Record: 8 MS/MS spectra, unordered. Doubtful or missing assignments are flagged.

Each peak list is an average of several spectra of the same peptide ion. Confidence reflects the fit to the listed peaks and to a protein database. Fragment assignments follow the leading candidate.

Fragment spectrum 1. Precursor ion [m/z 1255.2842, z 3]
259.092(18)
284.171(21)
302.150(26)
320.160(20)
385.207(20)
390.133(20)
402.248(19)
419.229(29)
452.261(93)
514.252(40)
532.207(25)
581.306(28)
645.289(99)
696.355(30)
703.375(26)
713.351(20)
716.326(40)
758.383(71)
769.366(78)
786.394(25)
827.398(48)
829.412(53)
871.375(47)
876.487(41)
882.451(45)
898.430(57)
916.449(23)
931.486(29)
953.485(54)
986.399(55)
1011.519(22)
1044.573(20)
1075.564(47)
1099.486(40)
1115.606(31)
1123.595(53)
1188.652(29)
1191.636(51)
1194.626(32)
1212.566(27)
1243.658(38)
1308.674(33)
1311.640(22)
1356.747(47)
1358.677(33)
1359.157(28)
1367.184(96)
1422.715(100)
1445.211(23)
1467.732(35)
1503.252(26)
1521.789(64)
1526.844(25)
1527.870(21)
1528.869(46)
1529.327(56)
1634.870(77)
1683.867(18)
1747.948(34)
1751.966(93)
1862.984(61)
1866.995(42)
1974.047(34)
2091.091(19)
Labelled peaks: 284.17 -> y2+ +HK | 452.26 -> y4+ +PA | 581.31 -> y5+ +E | 769.37 -> y7+ +GM | 882.45 -> y8+ +L | 953.49 -> y9+ +A | 1123.60 -> y11+ +GL | 1194.63 -> y12+ +A | 1308.67 -> y13+ +N | 385.21 -> b4+ | 514.25 -> b5+ +E | 645.29 -> b6+ +M | 758.38 -> b7+ +L | 829.41 -> b8+ +A | 916.45 -> b9+ +S | 1359.16 -> y25-H2O++ | 898.43 -> b9-H2O+ | 1011.52 -> b10-H2O+ | 302.15 -> int. LGM | 390.13 -> int. EEM
First choice: AAIEEMLASLPAEWC[Carbamidomethyl]N[Deamidated]IDILVN[Deamidated]NAGLALGMEPAHK - likely, 70%; else AAIEEMLASLPAEWC[Carbamidomethyl]N[Deamidated]IDILVNN[Deamidated]AGLALGMEPAHK - long shot, 10%; else AAIEEMLASLPAEWC[Carbamidomethyl]NIDILVN[Deamidated]N[Deamidated]AGLALGMEPAHK - long shot, 5%

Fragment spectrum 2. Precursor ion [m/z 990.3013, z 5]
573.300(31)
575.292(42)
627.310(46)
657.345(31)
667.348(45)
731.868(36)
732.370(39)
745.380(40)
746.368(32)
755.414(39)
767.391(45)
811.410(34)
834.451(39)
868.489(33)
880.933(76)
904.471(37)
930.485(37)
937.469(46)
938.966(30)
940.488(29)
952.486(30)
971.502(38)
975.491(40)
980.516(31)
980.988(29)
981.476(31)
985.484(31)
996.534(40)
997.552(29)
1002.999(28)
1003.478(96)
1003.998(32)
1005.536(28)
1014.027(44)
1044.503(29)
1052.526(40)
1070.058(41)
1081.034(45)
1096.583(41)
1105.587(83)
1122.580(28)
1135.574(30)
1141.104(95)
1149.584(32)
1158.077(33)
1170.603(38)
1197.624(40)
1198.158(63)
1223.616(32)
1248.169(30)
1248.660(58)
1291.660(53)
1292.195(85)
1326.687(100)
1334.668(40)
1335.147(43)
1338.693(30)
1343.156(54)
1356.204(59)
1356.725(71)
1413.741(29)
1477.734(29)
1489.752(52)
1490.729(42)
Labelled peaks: 1003.48 -> y8+ | 1326.69 -> y11+ +PLI | 1489.75 -> y12+ +Y | 745.38 -> y12++ | 938.97 -> y15++ +NC[Carbamidomethyl]I | 1003.00 -> y17++ +GA | 1052.53 -> y18++ +V | 1081.03 -> y19++ +G | 1149.58 -> b10+ | 575.29 -> b10++ | 667.35 -> b12++ +LA | 731.87 -> b13++ +E | 767.39 -> b14++ +A | 1223.62 -> b24++ | 1334.67 -> b39+++ | 985.48 -> y8-H2O+ | 1343.16 -> y24-NH3++ | 880.93 -> b17-H2O++ | 937.47 -> b18-H2O++ | 1158.08 -> b23-H2O++ | 1413.74 -> b28-H2O++ | 732.37 -> b13++ M+1
First choice: ADYIHHLADLLAEASGTIPAN[Deamidated]ASILDIGVGANC[Carbamidomethyl]IYPLIGVHEYGWR - very likely, 90%
Bond coverage: 13 of 45 | Order not fixed by the main ion series: A1-L10, L11-A12, S15-I24, L25-I27, G30-A31, N32-I34, P36-I38, V40-R46

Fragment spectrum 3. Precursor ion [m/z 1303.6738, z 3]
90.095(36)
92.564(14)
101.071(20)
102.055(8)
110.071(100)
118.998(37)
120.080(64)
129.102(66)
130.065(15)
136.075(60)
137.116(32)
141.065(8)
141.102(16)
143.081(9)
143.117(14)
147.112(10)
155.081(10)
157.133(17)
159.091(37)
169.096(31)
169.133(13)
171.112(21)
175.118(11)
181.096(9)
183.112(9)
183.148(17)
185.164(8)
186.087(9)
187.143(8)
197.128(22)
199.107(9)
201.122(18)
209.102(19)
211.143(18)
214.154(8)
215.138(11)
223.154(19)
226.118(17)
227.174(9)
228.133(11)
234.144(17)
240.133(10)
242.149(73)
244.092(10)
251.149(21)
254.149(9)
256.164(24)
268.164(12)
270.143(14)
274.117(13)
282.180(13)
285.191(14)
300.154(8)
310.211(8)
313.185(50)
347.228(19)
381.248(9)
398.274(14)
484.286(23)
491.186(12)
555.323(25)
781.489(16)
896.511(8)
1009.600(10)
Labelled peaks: 147.11 -> y1+ +K | 234.14 -> y2+ +S | 347.23 -> y3+ +I | 484.29 -> y4+ +H | 555.32 -> y5+ +A | 781.49 -> y7+ +LI | 896.51 -> y8+ +D | 1009.60 -> y9+ +L | 242.15 -> b3+ +AGI | 313.19 -> b4+ +A | 129.10 -> y1-H2O+ | 101.07 -> a2+ | 214.15 -> a3+ | 285.19 -> a4+ | 143.12 -> int. GI-CO | 171.11 -> int. GI | 183.11 -> int. IS-H2O | 201.12 -> int. IS | 209.10 -> int. AH | 223.15 -> int. HI-CO | 227.17 -> int. LI | 244.09 -> int. NE | 251.15 -> int. HI | 274.12 -> int. SW | 300.15 -> int. ALN[Deamidated] | 102.06 -> imm E | 110.07 -> imm H | 120.08 -> imm F | 136.08 -> imm Y | 159.09 -> imm W
First choice: AGIALN[Deamidated]DNFVKLVSWYDNETGYSNKVLDLIAHISK - long shot, 25%; else AGIALNDN[Deamidated]FVKLVSWYDNETGYSNKVLDLIAHISK - long shot, 20%; else AGIALNDNFVKLVSWYDN[Deamidated]ETGYSNKVLDLIAHISK - long shot, 20%; else AGIALNDNFVKLVSWYDNETGYSN[Deamidated]KVLDLIAHISK - long shot, 20%

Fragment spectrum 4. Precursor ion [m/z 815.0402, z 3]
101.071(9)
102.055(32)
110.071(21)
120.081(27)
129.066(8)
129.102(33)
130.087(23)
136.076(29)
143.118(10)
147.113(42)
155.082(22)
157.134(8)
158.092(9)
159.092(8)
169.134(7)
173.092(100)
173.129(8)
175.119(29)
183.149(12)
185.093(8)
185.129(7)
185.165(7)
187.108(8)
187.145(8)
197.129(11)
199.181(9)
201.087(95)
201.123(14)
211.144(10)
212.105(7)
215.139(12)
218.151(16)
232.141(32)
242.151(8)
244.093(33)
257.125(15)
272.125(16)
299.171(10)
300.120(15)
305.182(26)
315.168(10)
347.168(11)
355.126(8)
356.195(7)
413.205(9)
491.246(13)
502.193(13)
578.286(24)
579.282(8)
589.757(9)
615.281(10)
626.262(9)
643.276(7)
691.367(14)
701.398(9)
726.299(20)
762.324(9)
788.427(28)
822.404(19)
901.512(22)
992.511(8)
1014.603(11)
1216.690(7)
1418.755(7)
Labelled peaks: 147.11 -> y1+ +K | 218.15 -> y2+ +A | 305.18 -> y3+ +S | 491.25 -> y5+ +GE | 691.37 -> y7+ +LS | 822.40 -> y8+ +M | 992.51 -> y10+ +AV | 201.09 -> b2+ +AE | 272.13 -> b3+ +A | 129.10 -> y1-H2O+ | 130.09 -> y1-NH3+ | 201.12 -> y2-NH3+ | 173.09 -> a2+ | 244.09 -> int. AGD | 257.13 -> int. ANA | 299.17 -> int. NAI | 356.20 -> int. VANA | 102.06 -> imm E
First choice: AEAGDVANAILDGTDAVMLSGESAK + a potassium ion in place of a proton (+37.956 Da) (site open) - very likely, 90%

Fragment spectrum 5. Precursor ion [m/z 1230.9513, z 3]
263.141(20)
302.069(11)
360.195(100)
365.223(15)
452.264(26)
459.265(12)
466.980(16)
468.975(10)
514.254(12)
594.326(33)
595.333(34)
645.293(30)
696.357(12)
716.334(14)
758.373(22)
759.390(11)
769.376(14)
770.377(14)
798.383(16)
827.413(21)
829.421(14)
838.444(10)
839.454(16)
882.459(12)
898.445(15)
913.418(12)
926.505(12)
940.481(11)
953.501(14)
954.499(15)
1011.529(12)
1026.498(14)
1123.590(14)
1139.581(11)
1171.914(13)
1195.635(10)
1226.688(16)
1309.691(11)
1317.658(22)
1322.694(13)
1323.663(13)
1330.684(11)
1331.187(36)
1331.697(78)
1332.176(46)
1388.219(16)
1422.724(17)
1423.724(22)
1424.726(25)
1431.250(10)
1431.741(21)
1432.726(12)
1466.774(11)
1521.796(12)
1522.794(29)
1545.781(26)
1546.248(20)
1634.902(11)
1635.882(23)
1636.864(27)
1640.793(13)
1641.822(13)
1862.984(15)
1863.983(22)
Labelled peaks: 452.26 -> y4+ | 769.38 -> y7+ +GME | 882.46 -> y8+ +L | 953.50 -> y9+ +A | 1123.59 -> y11+ +GL | 1309.69 -> y13+ +N[Deamidated]A | 1423.72 -> y14+ +N | 1522.79 -> y15+ +V | 1635.88 -> y16+ +L | 1863.98 -> y18+ +DI | 1331.70 -> y25++ | 1388.22 -> y26++ +L | 1431.74 -> y27++ +S | 514.25 -> b5+ | 645.29 -> b6+ +M | 758.37 -> b7+ +L | 829.42 -> b8+ +A | 1322.69 -> y25-H2O++ | 1422.72 -> y27-H2O++ | 898.45 -> b9-H2O+ | 1011.53 -> b10-H2O+ | 759.39 -> b7+ M+1 | 954.50 -> y9+ M+1 | 1424.73 -> y14+ M+1 | 1636.86 -> y16+ M+1
First choice: AAIEEMLASLPAEWSN[Deamidated]IDILVNN[Deamidated]AGLALGMEPAHK - likely, 75%; else AAIEEMLASLPAEWSN[Deamidated]IDILVN[Deamidated]NAGLALGMEPAHK - long shot, 15%

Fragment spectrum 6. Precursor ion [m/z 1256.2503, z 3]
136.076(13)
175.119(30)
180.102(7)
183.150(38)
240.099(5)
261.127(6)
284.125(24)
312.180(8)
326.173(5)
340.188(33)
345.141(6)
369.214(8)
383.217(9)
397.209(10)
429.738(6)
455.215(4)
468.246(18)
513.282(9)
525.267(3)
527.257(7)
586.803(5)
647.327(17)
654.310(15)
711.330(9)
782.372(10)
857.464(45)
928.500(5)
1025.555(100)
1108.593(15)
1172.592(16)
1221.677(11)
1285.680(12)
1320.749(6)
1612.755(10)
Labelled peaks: 175.12 -> y1+ +R | 312.18 -> y2+ +H | 383.22 -> y3+ +A | 647.33 -> y5+ +TY | 857.46 -> y7+ +PI | 928.50 -> y8+ +A | 1025.56 -> y9+ +P | 513.28 -> y9++ | 1172.59 -> y10+ +M[Oxidation] | 586.80 -> y10++ | 1285.68 -> y11+ +L | 284.13 -> b3+ +ADP | 397.21 -> b4+ +L | 654.31 -> b6+ +EQ | 711.33 -> b7+ +G | 782.37 -> b8+ +A | 1108.59 -> y10-CH4SO+ | 1221.68 -> y11-CH4SO+ | 1320.75 -> y12-CH4SO+ | 1612.76 -> y30-NH3++ | 369.21 -> a4+ | 261.13 -> int. LM[Oxidation] | 326.17 -> int. DPL | 340.19 -> int. PLE | 455.22 -> int. DPLE | 468.25 -> int. PLEQ | 525.27 -> int. PLEQG | 136.08 -> imm Y
First choice: ADPLEQGAGDQGLMFGYATN[Deamidated]ETDVLM[Oxidation]PAPITYAHR - very likely, 90%
Bond coverage: 14 of 34 | Order not fixed by the main ion series: A1-P3, E5-Q6, G9-V24, P29-I30, T31-Y32

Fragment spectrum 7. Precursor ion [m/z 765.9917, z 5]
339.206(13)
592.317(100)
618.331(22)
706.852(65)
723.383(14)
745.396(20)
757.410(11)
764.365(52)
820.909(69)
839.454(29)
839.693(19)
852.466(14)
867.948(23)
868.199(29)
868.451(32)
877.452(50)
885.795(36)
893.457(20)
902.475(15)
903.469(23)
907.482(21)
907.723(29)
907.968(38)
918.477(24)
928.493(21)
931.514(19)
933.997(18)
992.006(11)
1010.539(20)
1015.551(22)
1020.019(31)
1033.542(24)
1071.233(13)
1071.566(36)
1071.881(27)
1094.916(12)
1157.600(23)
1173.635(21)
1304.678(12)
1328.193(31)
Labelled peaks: 592.32 -> y9++ | 706.85 -> y12++ +GGN[Deamidated] | 764.37 -> y13++ +D | 820.91 -> y14++ +I | 877.45 -> y15++ +I | 934.00 -> y16++ +I | 1020.02 -> y18++ +GD | 1328.19 -> y23++ | 885.80 -> y23+++ | 928.49 -> y24+++ +K | 1033.54 -> y27+++ +DSL | 1071.23 -> y28+++ +I | 1094.92 -> y29+++ +A | 918.48 -> y7-NH3+ | 868.45 -> y15-H2O++ | 1071.57 -> y28+++ M+1
First choice: AGAGTDAAIDSLKPYLDKGDIIIDGGN[Deamidated]TFFQDTIRR - very likely, 90%
Bond coverage: 12 of 35 | Order not fixed by the main ion series: A1-A7, D10-L12, P14-K18, G19-D20, G25-N27, T28-R36

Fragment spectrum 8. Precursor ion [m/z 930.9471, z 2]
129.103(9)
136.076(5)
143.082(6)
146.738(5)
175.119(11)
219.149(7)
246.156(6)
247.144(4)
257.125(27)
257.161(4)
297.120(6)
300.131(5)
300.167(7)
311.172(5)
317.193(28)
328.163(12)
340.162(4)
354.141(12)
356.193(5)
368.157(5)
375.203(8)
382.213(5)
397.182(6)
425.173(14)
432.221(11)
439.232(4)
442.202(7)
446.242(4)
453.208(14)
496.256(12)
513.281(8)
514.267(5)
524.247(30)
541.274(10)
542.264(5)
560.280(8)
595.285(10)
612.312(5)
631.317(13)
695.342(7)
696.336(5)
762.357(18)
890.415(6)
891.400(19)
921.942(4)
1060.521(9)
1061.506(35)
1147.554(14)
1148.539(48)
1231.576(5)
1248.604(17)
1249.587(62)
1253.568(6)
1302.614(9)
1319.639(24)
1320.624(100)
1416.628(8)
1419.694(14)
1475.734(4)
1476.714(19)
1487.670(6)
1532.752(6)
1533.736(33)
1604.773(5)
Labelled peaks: 175.12 -> y1+ +R | 246.16 -> y2+ +A | 317.19 -> y3+ +A | 432.22 -> y4+ +N[Deamidated] | 560.28 -> y5+ +Q | 631.32 -> y6+ +A | 762.36 -> y7+ +M | 891.40 -> y8+ +E | 1061.51 -> y10+ +GL | 1148.54 -> y11+ +S | 1249.59 -> y12+ +T | 1320.62 -> y13+ +A | 1419.69 -> y14+ +V | 1476.71 -> y15+ +G | 1533.74 -> y16+ +G | 1604.77 -> y17+ +A | 143.08 -> b2+ +AA | 257.13 -> b3+ +N | 328.16 -> b4+ +A | 442.20 -> b6+ +GG | 541.27 -> b7+ +V | 612.31 -> b8+ +A | 300.17 -> y3-NH3+ | 1231.58 -> y12-H2O+ | 1302.61 -> y13-H2O+ | 368.16 -> b5-NH3+ | 524.25 -> b7-NH3+ | 595.29 -> b8-NH3+ | 695.34 -> b9-H2O+ | 696.34 -> b9-NH3+ | 513.28 -> a7+ | 921.94 -> parent-H2O++ | 300.13 -> int. NAGG
First choice: AANAGGVATSGLEMAQN[Deamidated]AAR - near certain, 99%
Bond coverage: 17 of 19 | Order not fixed by the main ion series: G11-L12

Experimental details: The sample was obtained from Escherichia coli. Method used for fragmentation: HCD.